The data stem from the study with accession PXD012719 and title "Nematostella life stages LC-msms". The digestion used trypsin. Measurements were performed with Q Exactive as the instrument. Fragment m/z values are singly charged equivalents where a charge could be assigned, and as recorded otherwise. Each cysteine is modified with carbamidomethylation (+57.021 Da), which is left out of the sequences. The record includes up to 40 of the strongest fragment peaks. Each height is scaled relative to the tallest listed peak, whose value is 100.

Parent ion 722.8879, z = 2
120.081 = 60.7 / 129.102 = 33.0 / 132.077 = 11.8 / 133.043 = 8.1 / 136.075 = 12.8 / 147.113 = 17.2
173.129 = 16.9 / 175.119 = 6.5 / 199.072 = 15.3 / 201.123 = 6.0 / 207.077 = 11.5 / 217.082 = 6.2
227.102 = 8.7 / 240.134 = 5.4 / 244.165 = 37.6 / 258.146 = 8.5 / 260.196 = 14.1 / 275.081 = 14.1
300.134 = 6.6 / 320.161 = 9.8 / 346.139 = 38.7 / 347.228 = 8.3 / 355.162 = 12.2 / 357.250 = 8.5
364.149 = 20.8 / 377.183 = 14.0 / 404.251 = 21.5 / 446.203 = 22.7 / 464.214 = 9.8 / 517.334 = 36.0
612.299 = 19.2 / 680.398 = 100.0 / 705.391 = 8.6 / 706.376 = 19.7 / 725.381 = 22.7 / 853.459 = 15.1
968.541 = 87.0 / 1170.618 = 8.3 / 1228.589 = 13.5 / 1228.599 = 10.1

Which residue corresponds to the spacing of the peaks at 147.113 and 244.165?
The gap comes to 97.052. The residue that fits is proline (P), residue mass 97.053.

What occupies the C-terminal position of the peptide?
Lysine, i.e. K.

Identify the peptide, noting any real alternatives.
ESFLPEQSAVIPK
Estimated confidence: 0.99

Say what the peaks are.
147.113 -> y1 +K | 244.165 -> y2 +P | 357.250 -> y3 +I | 968.541 -> y9 | 217.082 -> b2 +ES | 364.149 -> b3 +F | 129.102 -> y1-H2O | 199.072 -> b2-H2O | 346.139 -> b3-H2O | 240.134 -> int SAV-H2O | 258.146 -> int SAV | 355.162 -> int PEQ | 612.299 -> int PEQSAV | 120.081 -> immonium F